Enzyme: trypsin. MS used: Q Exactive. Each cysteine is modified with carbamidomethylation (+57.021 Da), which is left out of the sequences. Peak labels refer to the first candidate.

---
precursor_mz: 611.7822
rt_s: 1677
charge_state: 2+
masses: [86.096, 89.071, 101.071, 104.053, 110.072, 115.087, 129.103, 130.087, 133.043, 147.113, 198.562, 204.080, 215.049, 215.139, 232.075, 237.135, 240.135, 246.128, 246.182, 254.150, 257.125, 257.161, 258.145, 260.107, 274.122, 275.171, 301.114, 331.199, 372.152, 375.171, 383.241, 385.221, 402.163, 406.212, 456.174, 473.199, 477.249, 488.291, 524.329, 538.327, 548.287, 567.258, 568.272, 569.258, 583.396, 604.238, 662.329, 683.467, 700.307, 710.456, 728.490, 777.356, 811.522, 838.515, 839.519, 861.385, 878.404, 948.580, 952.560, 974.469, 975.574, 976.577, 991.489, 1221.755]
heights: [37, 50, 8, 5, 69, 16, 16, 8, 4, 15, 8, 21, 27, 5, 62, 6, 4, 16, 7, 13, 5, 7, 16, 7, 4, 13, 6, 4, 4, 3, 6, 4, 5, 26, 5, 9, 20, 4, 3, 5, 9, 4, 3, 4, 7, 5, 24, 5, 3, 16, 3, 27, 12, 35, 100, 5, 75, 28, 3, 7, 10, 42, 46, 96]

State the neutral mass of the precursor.
Neutral mass = 2 × (m/z − 1.00728) = 1221.550 Da.

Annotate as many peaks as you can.
y1 (147.113), y2 (275.171), y3 (406.212), y4 (477.249), y5 (548.287), y6 (662.329), y7 (777.356), y8 (878.404), y9 (991.489), b2 (232.075), y1-H2O (129.103), y1-NH3 (130.087), y2-H2O (257.161), y2-NH3 (258.145), y8-NH3 (861.385), y9-NH3 (974.469), y10-H2O 2+ (567.258), a2 (204.080), int(NAA) (257.125), int(AAM) (274.122), int(DNA) (301.114), int(DNAA) (372.152), int(CLT) (375.171), int(TDNA) (402.163), imm. L/I (86.096), imm. Q (101.071), imm. M (104.053), imm. C(cam) (133.043)

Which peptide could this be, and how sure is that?
- ACLTDNAAMQK (0.99)
Probably mixed in: IRDLIVQHVK [z=2] - y2 (246.182), y3 (383.241), b3 (385.221), b6 (710.456), b7 (838.515), b8 (975.574)